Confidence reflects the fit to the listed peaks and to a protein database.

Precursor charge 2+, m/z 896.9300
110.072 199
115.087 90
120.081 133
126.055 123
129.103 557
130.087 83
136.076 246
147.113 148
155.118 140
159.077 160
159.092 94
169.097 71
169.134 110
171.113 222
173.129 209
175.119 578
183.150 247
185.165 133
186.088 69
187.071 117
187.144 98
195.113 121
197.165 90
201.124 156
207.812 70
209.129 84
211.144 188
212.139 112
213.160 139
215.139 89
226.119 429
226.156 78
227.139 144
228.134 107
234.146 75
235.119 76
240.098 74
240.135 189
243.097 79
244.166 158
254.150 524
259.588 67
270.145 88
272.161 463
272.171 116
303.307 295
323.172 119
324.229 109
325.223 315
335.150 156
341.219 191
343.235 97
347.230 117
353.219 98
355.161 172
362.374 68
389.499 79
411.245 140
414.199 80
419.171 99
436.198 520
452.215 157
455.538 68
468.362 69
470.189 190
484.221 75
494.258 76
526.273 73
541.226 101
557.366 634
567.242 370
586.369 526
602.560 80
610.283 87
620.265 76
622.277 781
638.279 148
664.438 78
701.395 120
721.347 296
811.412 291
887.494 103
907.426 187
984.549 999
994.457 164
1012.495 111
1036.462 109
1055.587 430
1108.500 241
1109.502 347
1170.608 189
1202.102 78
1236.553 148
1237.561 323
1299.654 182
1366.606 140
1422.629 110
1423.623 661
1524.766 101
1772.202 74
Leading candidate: LGTVGEQNSWVWTC[Carbamidomethyl]R
How sure: 0.99
Other contenders: nothing close
Molecular formula: C78H117N23O24S | Calculated monoisotopic mass: 1791.8363 Da | Precursor error: +5.1 ppm | Explained intensity: 26% | Protein match: Intraflagellar transport protein 122 homolog (Ift122, Q6NWV3) | Position in protein: 255-269 | Species: Mus musculus | Residues whose order the peaks leave open: L1-G2, G5-E6
Fragment assignments:
159.092	imm W
171.113	b2
175.119	y1
244.166	a3
254.150	b3-H2O
272.161	b3
335.150	y2
353.219	b4-H2O
414.199	int. VGEQ
419.171	y3-NH3
436.198	y3
622.277	y4
721.347	y5
907.426	y6
994.457	y7
1108.500	y8
1236.553	y9
1422.629	y11

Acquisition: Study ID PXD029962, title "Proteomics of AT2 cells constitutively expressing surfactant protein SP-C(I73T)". The sample was taken from Mus musculus. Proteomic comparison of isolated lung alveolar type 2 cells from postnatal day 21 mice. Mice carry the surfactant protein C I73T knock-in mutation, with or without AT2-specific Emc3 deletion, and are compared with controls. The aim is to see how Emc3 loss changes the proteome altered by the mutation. Sample conditions: strain: C57BL/6J; material: isolated lung alveolar type 2 cells; genotype: wild type (WT/CreERT). Enzyme: trypsin. Fragmentation was carried out by HCD, with Q Exactive HF as the instrument.